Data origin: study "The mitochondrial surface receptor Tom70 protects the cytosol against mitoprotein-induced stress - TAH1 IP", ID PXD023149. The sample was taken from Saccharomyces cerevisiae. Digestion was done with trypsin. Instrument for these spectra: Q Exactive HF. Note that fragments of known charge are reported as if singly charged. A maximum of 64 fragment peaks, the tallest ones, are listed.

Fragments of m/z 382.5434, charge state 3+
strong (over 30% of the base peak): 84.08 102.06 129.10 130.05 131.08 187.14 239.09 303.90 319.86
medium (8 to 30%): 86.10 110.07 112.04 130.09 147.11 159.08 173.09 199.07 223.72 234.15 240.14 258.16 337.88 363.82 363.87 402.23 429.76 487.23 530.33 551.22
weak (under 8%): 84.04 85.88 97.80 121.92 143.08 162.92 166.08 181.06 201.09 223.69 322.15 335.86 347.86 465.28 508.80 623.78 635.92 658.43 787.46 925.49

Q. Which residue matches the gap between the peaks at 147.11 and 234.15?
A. The spacing of 87.04 matches serine (S), whose residue mass is 87.03.

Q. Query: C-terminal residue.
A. Lysine [K].

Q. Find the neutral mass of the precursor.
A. Result 1144.608 Da; calc: (m/z − 1.00728) × 3.

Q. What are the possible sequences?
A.
1. [Acetyl]-SSAAEKKPASK [0.99]

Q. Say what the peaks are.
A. 84.04 (Imm-E-18), 84.08 (Imm-K-17), 102.06 (a1), 129.10 (y1-18), 130.05 (b1), 130.09 (y1-17), 147.11 (y1), 199.07 (b2-18), 234.15 (y2), 402.23 (y4), 429.76 (y8^2), 465.28 (y9^2), 508.80 (y10^2), 530.33 (y5), 658.43 (y6), 787.46 (y7)

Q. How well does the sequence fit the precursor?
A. We calculate m/z 382.5435, so the error is -0.4 ppm.

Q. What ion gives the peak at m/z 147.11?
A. At m/z 147.11 the ion is y1, which denotes the last residue (K), charge 1+.

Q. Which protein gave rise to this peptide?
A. Histone H2B.2 (HTB2, P02294), residues 2 to 12.

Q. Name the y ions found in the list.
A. y1, y2, y4, y5, y6, y7, y8, y9 and y10.